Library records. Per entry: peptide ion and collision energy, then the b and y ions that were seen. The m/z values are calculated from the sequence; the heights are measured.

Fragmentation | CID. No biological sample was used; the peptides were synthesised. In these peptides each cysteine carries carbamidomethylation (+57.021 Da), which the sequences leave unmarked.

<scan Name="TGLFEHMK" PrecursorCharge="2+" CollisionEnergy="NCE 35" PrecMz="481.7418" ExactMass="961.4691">
<data>
<peak mz="691.323" intensity="999" annotation="y5"/>
<peak mz="402.707" intensity="538" annotation="y6++"/>
<peak mz="431.218" intensity="294" annotation="y7++"/>
<peak mz="544.255" intensity="292" annotation="y4"/>
<peak mz="804.407" intensity="200" annotation="y6"/>
<peak mz="272.160" intensity="158" annotation="b3"/>
<peak mz="685.330" intensity="142" annotation="b6"/>
<peak mz="278.153" intensity="137" annotation="y2"/>
<peak mz="816.371" intensity="128" annotation="b7"/>
<peak mz="415.212" intensity="119" annotation="y3"/>
<peak mz="159.076" intensity="67" annotation="b2"/>
<peak mz="861.429" intensity="57" annotation="y7"/>
<peak mz="419.229" intensity="35" annotation="b4"/>
<peak mz="548.271" intensity="24" annotation="b5"/>
<peak mz="346.165" intensity="24" annotation="y5++"/>
<peak mz="147.113" intensity="24" annotation="y1"/>
<peak mz="408.689" intensity="4" annotation="b7++"/>
<peak mz="343.169" intensity="2" annotation="b6++"/>
</data>
</scan>

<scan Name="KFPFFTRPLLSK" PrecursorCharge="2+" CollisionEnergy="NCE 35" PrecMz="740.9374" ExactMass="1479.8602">
<data>
<peak mz="603.356" intensity="999" annotation="y10++"/>
<peak mz="676.890" intensity="805" annotation="y11++"/>
<peak mz="1205.704" intensity="394" annotation="y10"/>
<peak mz="961.583" intensity="77" annotation="y8"/>
<peak mz="667.885" intensity="74" annotation="b11++"/>
<peak mz="557.366" intensity="72" annotation="y5"/>
<peak mz="713.467" intensity="59" annotation="y6"/>
<peak mz="924.509" intensity="54" annotation="b7"/>
<peak mz="814.515" intensity="52" annotation="y7"/>
<peak mz="276.171" intensity="42" annotation="b2"/>
<peak mz="1108.651" intensity="39" annotation="y9"/>
<peak mz="1352.772" intensity="31" annotation="y11"/>
<peak mz="554.829" intensity="27" annotation="y9++"/>
<peak mz="624.369" intensity="26" annotation="b10++"/>
<peak mz="1247.730" intensity="22" annotation="b10"/>
<peak mz="460.313" intensity="18" annotation="y4"/>
<peak mz="481.295" intensity="16" annotation="y8++"/>
<peak mz="234.145" intensity="16" annotation="y2"/>
<peak mz="1334.762" intensity="15" annotation="b11"/>
<peak mz="1134.646" intensity="14" annotation="b9"/>
<peak mz="347.229" intensity="13" annotation="y3"/>
<peak mz="520.292" intensity="12" annotation="b4"/>
<peak mz="768.408" intensity="12" annotation="b6"/>
<peak mz="511.285" intensity="8" annotation="b8++"/>
<peak mz="373.223" intensity="5" annotation="b3"/>
<peak mz="1021.562" intensity="5" annotation="b8"/>
<peak mz="357.237" intensity="2" annotation="y6++"/>
</data>
</scan>

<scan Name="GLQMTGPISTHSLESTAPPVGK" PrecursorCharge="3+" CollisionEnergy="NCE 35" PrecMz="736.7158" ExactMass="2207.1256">
<data>
<peak mz="839.444" intensity="999" annotation="y17++"/>
<peak mz="955.488" intensity="692" annotation="y19++"/>
<peak mz="889.968" intensity="633" annotation="y18++"/>
<peak mz="810.933" intensity="336" annotation="y16++"/>
<peak mz="497.308" intensity="286" annotation="y5"/>
<peak mz="856.420" intensity="228" annotation="b17++"/>
<peak mz="705.865" intensity="193" annotation="y14++"/>
<peak mz="662.340" intensity="174" annotation="b13++"/>
<peak mz="662.349" intensity="174" annotation="y13++"/>
<peak mz="531.260" intensity="159" annotation="b5"/>
<peak mz="820.901" intensity="132" annotation="b16++"/>
<peak mz="568.345" intensity="114" annotation="y6"/>
<peak mz="756.425" intensity="109" annotation="y8"/>
<peak mz="726.861" intensity="100" annotation="b14++"/>
<peak mz="885.450" intensity="99" annotation="b9"/>
<peak mz="885.468" intensity="99" annotation="y9"/>
<peak mz="1019.517" intensity="87" annotation="y20++"/>
<peak mz="588.281" intensity="77" annotation="b6"/>
<peak mz="299.171" intensity="76" annotation="b3"/>
<peak mz="669.393" intensity="66" annotation="y7"/>
<peak mz="798.418" intensity="61" annotation="b8"/>
<peak mz="770.377" intensity="51" annotation="b15++"/>
<peak mz="611.825" intensity="42" annotation="y12++"/>
<peak mz="430.212" intensity="36" annotation="b4"/>
<peak mz="1003.007" intensity="22" annotation="b20++"/>
<peak mz="1031.517" intensity="20" annotation="b21++"/>
<peak mz="998.552" intensity="19" annotation="y10"/>
<peak mz="1323.673" intensity="18" annotation="b13"/>
<peak mz="1323.690" intensity="18" annotation="y13"/>
<peak mz="762.407" intensity="17" annotation="y15++"/>
<peak mz="685.334" intensity="16" annotation="b7"/>
<peak mz="400.255" intensity="13" annotation="y4"/>
<peak mz="986.498" intensity="10" annotation="b10"/>
<peak mz="284.676" intensity="9" annotation="y6++"/>
<peak mz="543.295" intensity="8" annotation="y11++"/>
<peak mz="953.472" intensity="6" annotation="b19++"/>
<peak mz="562.282" intensity="4" annotation="b11++"/>
<peak mz="1085.584" intensity="4" annotation="y11"/>
<peak mz="378.716" intensity="4" annotation="y8++"/>
<peak mz="303.203" intensity="3" annotation="y3"/>
<peak mz="1210.589" intensity="2" annotation="b12"/>
<peak mz="204.134" intensity="2" annotation="y2"/>
<peak mz="443.237" intensity="2" annotation="y9++"/>
<peak mz="1076.059" intensity="2" annotation="y21++"/>
<peak mz="335.200" intensity="2" annotation="y7++"/>
<peak mz="1222.643" intensity="1" annotation="y12"/>
<peak mz="249.158" intensity="1" annotation="y5++"/>
<peak mz="1123.556" intensity="1" annotation="b11"/>
<peak mz="1711.832" intensity="1" annotation="b17"/>
</data>
</scan>

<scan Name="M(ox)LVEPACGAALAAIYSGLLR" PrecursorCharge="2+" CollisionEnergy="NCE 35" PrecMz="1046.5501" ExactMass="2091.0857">
<data>
<peak mz="1603.862" intensity="999" annotation="y16"/>
<peak mz="708.404" intensity="670" annotation="y6"/>
<peak mz="963.562" intensity="510" annotation="y9"/>
<peak mz="802.435" intensity="504" annotation="y16++"/>
<peak mz="892.525" intensity="490" annotation="y8"/>
<peak mz="821.488" intensity="349" annotation="y7"/>
<peak mz="1275.742" intensity="290" annotation="y13"/>
<peak mz="1147.683" intensity="287" annotation="y11"/>
<peak mz="1732.905" intensity="278" annotation="y17"/>
<peak mz="1076.646" intensity="257" annotation="y10"/>
<peak mz="1384.696" intensity="243" annotation="b14"/>
<peak mz="1200.575" intensity="219" annotation="b12"/>
<peak mz="489.238" intensity="201" annotation="b4"/>
<peak mz="1129.538" intensity="190" annotation="b11"/>
<peak mz="1435.773" intensity="185" annotation="y14"/>
<peak mz="360.195" intensity="183" annotation="b3"/>
<peak mz="1271.612" intensity="183" annotation="b13"/>
<peak mz="1016.454" intensity="171" annotation="b10"/>
<peak mz="545.341" intensity="168" annotation="y5"/>
<peak mz="866.956" intensity="150" annotation="y17++"/>
<peak mz="945.417" intensity="146" annotation="b9"/>
<peak mz="817.358" intensity="110" annotation="b7"/>
<peak mz="916.490" intensity="108" annotation="y18++"/>
<peak mz="458.309" intensity="98" annotation="y4"/>
<peak mz="1547.760" intensity="83" annotation="b15"/>
<peak mz="1218.720" intensity="78" annotation="y12"/>
<peak mz="657.328" intensity="44" annotation="b6"/>
<peak mz="874.380" intensity="38" annotation="b8"/>
<peak mz="1634.792" intensity="34" annotation="b16"/>
<peak mz="1831.974" intensity="31" annotation="y18"/>
<peak mz="1506.810" intensity="28" annotation="y15"/>
<peak mz="1917.981" intensity="24" annotation="b19"/>
<peak mz="1804.897" intensity="18" annotation="b18"/>
<peak mz="586.291" intensity="17" annotation="b5"/>
<peak mz="718.390" intensity="17" annotation="y14++"/>
<peak mz="401.287" intensity="16" annotation="y3"/>
<peak mz="638.375" intensity="9" annotation="y13++"/>
<peak mz="1691.813" intensity="8" annotation="b17"/>
<peak mz="574.345" intensity="3" annotation="y11++"/>
</data>
</scan>

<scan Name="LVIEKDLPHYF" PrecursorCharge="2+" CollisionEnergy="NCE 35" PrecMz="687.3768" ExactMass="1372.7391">
<data>
<peak mz="604.837" intensity="999" annotation="b10++"/>
<peak mz="581.301" intensity="620" annotation="y9++"/>
<peak mz="563.261" intensity="617" annotation="y4"/>
<peak mz="523.306" intensity="547" annotation="b9++"/>
<peak mz="811.492" intensity="477" annotation="b7"/>
<peak mz="1045.604" intensity="277" annotation="b9"/>
<peak mz="1161.594" intensity="258" annotation="y9"/>
<peak mz="676.345" intensity="237" annotation="y5"/>
<peak mz="791.372" intensity="215" annotation="y6"/>
<peak mz="1048.510" intensity="197" annotation="y8"/>
<peak mz="919.467" intensity="196" annotation="y7"/>
<peak mz="698.408" intensity="192" annotation="b6"/>
<peak mz="466.208" intensity="175" annotation="y3"/>
<peak mz="329.150" intensity="146" annotation="y2"/>
<peak mz="630.835" intensity="101" annotation="y10++"/>
<peak mz="213.160" intensity="98" annotation="b2"/>
<peak mz="455.286" intensity="85" annotation="b4"/>
<peak mz="908.545" intensity="64" annotation="b8"/>
<peak mz="326.244" intensity="52" annotation="b3"/>
<peak mz="524.759" intensity="45" annotation="y8++"/>
<peak mz="460.237" intensity="39" annotation="y7++"/>
<peak mz="583.381" intensity="32" annotation="b5"/>
<peak mz="406.250" intensity="18" annotation="b7++"/>
<peak mz="1208.667" intensity="11" annotation="b10"/>
<peak mz="396.190" intensity="10" annotation="y6++"/>
<peak mz="1260.662" intensity="2" annotation="y10"/>
</data>
</scan>